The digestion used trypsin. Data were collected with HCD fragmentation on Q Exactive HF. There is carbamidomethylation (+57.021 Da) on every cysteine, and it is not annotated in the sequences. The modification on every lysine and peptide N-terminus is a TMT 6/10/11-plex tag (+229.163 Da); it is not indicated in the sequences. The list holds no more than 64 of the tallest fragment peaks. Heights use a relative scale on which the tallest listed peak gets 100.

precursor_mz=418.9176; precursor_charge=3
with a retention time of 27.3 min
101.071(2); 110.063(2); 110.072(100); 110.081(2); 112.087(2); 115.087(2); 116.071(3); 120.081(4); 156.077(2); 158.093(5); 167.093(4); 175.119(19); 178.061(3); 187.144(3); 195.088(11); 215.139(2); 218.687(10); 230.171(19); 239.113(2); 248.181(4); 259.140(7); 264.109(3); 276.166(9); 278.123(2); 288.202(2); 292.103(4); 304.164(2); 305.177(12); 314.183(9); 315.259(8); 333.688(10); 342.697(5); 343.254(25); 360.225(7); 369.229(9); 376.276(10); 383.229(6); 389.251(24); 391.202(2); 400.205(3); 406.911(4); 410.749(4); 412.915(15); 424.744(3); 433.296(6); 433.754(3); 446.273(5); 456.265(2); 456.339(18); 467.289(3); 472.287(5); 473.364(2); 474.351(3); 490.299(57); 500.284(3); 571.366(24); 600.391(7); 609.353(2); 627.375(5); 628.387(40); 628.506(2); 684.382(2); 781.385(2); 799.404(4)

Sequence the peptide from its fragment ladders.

Given a precursor m/z of 418.9176 and a charge of 3+, the neutral mass equals 1253.731 Da.

Reading from the C-terminal end, the y series starts at water plus a proton (19.018):
y1 175.119: +156.101 = R
y2 276.166: +101.047 = T
y3 389.251: +113.085 = L/I
y4 490.299: +101.048 = T
y6 684.382: +194.083 = a gap (could be G + H, in either order)
y7 799.404: +115.022 = tentatively D
Gap between the last y ion and the whole peptide (MH+): 455.33 = tentatively L/I + L/I, after taking off the terminal +229.16

b series, read from the N-terminus, beginning at a proton (1.007):
b1 343.254: +342.247 = L/I with the terminal +229.16
b2 456.339: +113.085 = L/I
b3 571.366: +115.027 = tentatively D
b4 628.387: +57.021 = G

Given the precursor mass, the b ion at 628.387 and the y ion at 490.299 break bonds that are 137.06 apart: H

So far the sequence reads LL[gap 115.027]GHTLTR, with masses in place of the unread parts. I and L are not distinguished.

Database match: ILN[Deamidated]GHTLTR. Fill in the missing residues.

115.027 Da is N[Deamidated], whose residues add up to 115.027.
The whole peptide comes to 1253.729 Da, against 1253.731 measured.

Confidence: 0.99
Marked peaks:
H immonium 110.072
y4 490.299
b4 628.387
b1 343.254
b3 571.366
y3 389.251
tag ion 230.171
y1 175.119
b2 456.339
precursor-H2O+++ 412.915
y5-H2O++ 305.177
int GH 195.088
y6-H2O++ 333.688
y2 276.166
y5++ 314.183
a1 315.259
y2-NH3 259.140
a4 600.391
b5++ 383.229
y6++ 342.697
y4-H2O 472.287
y1-NH3 158.093
y7 799.404
int GH-CO 167.093
int TL-CO 187.144
b6++ 433.754
b6-H2O++ 424.744
y7++ 400.205
y6 684.382
y7-H2O++ 391.202
int HT 239.113
R-NH3 immonium 112.087
int TL 215.139
y5-H2O 609.353